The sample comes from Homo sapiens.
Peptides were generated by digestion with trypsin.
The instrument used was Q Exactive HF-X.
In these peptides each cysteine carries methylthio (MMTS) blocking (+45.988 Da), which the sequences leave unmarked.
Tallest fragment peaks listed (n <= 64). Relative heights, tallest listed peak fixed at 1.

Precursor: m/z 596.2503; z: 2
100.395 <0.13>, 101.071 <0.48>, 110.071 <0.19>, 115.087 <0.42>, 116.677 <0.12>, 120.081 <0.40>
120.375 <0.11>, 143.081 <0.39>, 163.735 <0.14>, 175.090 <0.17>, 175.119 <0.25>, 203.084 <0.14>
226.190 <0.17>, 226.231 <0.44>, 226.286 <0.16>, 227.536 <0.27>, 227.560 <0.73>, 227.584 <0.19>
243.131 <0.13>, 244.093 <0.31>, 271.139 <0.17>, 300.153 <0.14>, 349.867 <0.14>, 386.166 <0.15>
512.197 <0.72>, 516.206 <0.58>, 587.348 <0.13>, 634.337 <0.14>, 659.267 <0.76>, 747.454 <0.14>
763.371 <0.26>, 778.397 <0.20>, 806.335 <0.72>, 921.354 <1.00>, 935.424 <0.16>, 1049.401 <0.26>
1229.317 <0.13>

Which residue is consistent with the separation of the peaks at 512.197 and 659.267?
The two peaks differ by 147.070; this matches phenylalanine (F), residue mass 147.068.

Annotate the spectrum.
175.119 [y1+ +R], 512.197 [y4+ +STC], 659.267 [y5+ +F], 806.335 [y6+ +F], 921.354 [y7+ +D], 1049.401 [y8+ +Q], 143.081 [b2+ +AA], 271.139 [b3+ +Q], 386.166 [b4+ +D], 516.206 [b5-NH3+], 115.087 [a2+], 244.093 [int QD], 101.071 [Imm-Q], 120.081 [Imm-F]

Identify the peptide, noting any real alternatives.
AAQDFFSTCR
P(correct): 0.99

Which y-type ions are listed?
y1, y4, y5, y6, y7 and y8.

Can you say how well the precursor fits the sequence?
A theoretical m/z of 596.2497 puts the error at +1.0 ppm.